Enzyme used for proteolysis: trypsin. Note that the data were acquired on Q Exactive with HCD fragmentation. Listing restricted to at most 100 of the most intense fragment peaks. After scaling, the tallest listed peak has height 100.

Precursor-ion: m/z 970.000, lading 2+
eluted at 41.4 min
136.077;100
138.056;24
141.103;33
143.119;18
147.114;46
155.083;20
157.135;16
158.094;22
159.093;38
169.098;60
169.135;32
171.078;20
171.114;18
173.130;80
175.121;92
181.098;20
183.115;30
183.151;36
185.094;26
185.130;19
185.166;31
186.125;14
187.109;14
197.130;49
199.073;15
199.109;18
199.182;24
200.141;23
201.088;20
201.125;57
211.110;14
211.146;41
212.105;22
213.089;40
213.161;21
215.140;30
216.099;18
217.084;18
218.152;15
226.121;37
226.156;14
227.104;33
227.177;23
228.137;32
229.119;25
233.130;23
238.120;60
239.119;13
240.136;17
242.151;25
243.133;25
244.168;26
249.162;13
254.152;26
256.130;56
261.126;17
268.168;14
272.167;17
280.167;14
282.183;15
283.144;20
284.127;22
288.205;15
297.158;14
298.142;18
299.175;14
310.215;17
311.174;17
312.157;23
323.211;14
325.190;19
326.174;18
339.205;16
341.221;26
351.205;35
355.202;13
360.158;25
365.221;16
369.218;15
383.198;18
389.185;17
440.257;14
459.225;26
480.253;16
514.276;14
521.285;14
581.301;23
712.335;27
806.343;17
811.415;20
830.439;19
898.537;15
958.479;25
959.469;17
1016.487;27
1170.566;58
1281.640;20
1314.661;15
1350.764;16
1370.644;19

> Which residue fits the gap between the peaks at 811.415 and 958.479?
Spacing 147.064 -> phenylalanine (F), residue mass 147.068.

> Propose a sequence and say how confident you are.
SLPASLAEPDFVMTDFAK, 99%

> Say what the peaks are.
147.114 y1 +K; 218.152 y2 +A; 365.221 y3 +F; 480.253 y4 +D; 581.301 y5 +T; 712.335 y6 +M; 811.415 y7 +V; 958.479 y8 +F; 1170.566 y10 +PD; 1370.644 y12 +AE; 201.125 b2 +SL; 369.218 b4 +PA; 200.141 y2-H2O; 183.115 b2-H2O; 280.167 b3-H2O; 351.205 b4-H2O; 173.130 a2; 341.221 a4